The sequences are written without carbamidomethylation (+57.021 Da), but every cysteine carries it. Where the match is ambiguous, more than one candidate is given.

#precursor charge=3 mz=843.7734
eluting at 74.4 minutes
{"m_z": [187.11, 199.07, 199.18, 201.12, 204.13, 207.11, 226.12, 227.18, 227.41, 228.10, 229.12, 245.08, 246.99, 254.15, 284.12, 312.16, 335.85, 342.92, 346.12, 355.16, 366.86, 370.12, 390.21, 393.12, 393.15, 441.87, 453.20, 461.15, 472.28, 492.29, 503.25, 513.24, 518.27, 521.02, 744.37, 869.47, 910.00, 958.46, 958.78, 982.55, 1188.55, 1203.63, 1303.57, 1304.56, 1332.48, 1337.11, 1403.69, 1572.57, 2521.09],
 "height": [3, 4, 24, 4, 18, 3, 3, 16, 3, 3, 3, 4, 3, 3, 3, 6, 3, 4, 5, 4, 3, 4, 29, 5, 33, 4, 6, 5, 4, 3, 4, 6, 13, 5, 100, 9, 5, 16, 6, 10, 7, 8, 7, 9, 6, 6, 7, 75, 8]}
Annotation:
204.13: y_2
390.21: y_3
518.27: y_5
744.37: y_7
958.46: y_9
1188.55: y_11
1303.57: y_12
227.18: b_2
472.28: b_5
187.11: y_2-NH3
869.47: b_10-H2O
982.55: b_11-H2O
199.18: a_2
201.12: internal-SL
229.12: internal-LD
245.08: internal-ED
284.12: internal-PEG
312.16: internal-DVP
346.12: internal-DTE
355.16: internal-PEGA
461.15: internal-DTED
Putative IDs: {"LIGTSVASASLLLDTEDVPEGAWGK": "fairly high"}
Molecular formula: C112H181N27O39
Theoretical neutral mass: 2528.3010 Da
Mass error: -1.0 ppm
Intensity explained: 56%
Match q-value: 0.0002
Species: Schistosoma mansoni
Neutral mass: 2528.298 Da

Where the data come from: Organism of origin: Schistosoma mansoni. Experimental condition: material: esophageal fragment; time: adult, 45 days after mouse infection. Proteolytic enzyme: trypsin.